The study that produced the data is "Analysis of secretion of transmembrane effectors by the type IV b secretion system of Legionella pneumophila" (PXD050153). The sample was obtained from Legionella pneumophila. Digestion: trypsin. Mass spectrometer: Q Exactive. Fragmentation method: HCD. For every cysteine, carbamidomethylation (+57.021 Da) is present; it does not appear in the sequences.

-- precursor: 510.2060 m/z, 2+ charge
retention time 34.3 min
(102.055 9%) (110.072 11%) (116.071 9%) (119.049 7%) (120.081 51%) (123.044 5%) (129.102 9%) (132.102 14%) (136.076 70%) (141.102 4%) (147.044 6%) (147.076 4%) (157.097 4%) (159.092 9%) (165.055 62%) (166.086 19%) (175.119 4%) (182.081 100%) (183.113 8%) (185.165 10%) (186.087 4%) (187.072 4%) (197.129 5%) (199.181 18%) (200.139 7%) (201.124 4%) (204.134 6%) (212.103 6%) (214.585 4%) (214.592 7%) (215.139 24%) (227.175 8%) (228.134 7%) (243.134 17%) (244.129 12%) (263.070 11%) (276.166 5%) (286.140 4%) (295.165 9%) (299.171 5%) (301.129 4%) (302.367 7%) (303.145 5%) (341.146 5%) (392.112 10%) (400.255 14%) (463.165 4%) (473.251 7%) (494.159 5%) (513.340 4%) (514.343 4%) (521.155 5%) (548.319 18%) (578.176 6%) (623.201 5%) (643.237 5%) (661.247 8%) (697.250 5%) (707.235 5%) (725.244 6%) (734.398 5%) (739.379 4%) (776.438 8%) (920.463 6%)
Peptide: M[Oxidation]DEEGFIY
ID confidence: 0.99
Molecular formula: C45H62N8O17S
Explained intensity: 40%
Cleavages seen: 6 of 7
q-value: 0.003
Termini: one end was not made by the enzyme
Assigned peaks: 102.06 [E immonium] | 120.08 [F immonium] | 136.08 [Y immonium] | 182.08 [y_1] | 263.07 [b_2] | 295.17 [y_2] | 392.11 [b_3] | 521.16 [b_4] | 578.18 [b_5] | 661.25 [b_6-CH4SO] | 697.25 [a_6] | 707.24 [b_6-H2O] | 725.24 [b_6]